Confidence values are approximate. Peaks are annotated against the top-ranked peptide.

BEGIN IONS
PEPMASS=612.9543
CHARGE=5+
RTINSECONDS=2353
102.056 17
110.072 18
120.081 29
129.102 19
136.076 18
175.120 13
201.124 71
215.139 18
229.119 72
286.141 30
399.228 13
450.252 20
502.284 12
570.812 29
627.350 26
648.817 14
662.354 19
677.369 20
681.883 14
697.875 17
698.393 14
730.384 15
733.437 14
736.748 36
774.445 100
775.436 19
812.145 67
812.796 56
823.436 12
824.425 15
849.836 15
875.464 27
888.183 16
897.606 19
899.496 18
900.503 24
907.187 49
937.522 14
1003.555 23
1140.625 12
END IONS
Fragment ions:
175.120	y1 +R
875.464	y8
1003.555	y9 +K
502.284	y9²⁺
1140.625	y10 +H
570.812	y10²⁺
627.350	y11²⁺ +L
733.437	y13²⁺ +LV
698.393	y18³⁺
736.748	y19³⁺ +D
774.445	y20³⁺ +L
812.145	y21³⁺ +L
849.836	y22³⁺ +I
888.183	y23³⁺ +D
907.187	y24³⁺ +G
229.119	b2 +VE
399.228	b4 +IG
201.124	a2
286.141	internal IGD
102.056	immonium E
110.072	immonium H
120.081	immonium F
Possible peptides:
1. VEIGDILLDRPQVFLVLHKDGTTNVLR: high, 99%
Mods: none; Molecular formula: C138H230N38O40; Error: +7.2 ppm; Explained intensity: 67%; Bonds covered: 14 of 26; Protein match: DUF748 domain-containing protein (DVU_0961, Q72DG8); Residues: 847-873; Protein's organism: Nitratidesulfovibrio vulgaris; Residues the ladder does not order: V1-E2, R10-F14, L15-V16, D20-L26

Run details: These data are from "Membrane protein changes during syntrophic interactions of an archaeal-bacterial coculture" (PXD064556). The study's record names Nitratidesulfovibrio vulgaris str. Hildenborough and Methanococcus maripaludis S2. The sample: material: whole cells; medium: CCMA medium, anaerobic, 37 °C; time: stationary phase. Cleavage enzyme: trypsin. MS/MS on Orbitrap Exploris 480, fragmentation by HCD.